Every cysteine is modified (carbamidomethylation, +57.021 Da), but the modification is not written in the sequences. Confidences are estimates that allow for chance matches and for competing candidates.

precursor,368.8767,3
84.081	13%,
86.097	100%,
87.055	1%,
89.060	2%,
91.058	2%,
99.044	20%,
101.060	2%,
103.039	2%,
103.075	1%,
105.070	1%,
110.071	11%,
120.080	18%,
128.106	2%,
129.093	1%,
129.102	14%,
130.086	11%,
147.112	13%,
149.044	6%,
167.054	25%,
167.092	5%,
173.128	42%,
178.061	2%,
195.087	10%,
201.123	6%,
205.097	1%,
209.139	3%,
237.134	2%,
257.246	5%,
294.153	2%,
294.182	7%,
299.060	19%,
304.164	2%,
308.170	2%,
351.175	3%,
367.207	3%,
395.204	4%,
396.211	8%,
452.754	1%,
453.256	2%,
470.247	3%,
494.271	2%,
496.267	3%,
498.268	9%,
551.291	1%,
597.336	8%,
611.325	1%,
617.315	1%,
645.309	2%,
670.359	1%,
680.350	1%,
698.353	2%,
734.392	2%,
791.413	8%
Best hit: ISLGHVGFFK (0.99)
Molecular formula: C54H81N13O12
Monoisotopic mass: 1103.6128 Da
Share of listed intensity explained: 73%
Bond coverage: 8 of 9
Species: Nitrospira moscoviensis
Observed mass: 1103.608 Da
Stretches of unproven order: G7-F8
Peak labels: imm(K-NH3) = 84.081, imm(L/I) = 86.097, imm(H) = 110.071, imm(F) = 120.080, y1-H2O = 129.102, y1-NH3 = 130.086, y1 = 147.112, GH-CO internal = 167.092, a2 = 173.128, GH internal = 195.087, b2 = 201.123, GF internal = 205.097, HV-CO internal = 209.139, HV internal = 237.134, GHV internal = 294.153, y2 = 294.182, VGF internal = 304.164, LGH internal = 308.170, GHVG internal = 351.175, SLGH internal = 395.204, y7 2+ = 396.211, y8 2+ = 452.754, y9 2+ = 496.267, y4 = 498.268, y5 = 597.336, y6 = 734.392, y7 = 791.413

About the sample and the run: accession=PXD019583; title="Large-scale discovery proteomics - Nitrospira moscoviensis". Organism of origin: Nitrospira moscoviensis. Conditions of this sample: run type: fraction series; strain: M-1; genome: NZ_CP011801.1; material: cells; medium: NOB mineral salts medium with nitrite; setting: membrane bioreactor, steady state; extract: soluble protein fraction, high pH reversed-phase fractionated; fraction: high pH fraction 8. The peptides come from proteins digested with trypsin. Analysis was carried out on Q Exactive.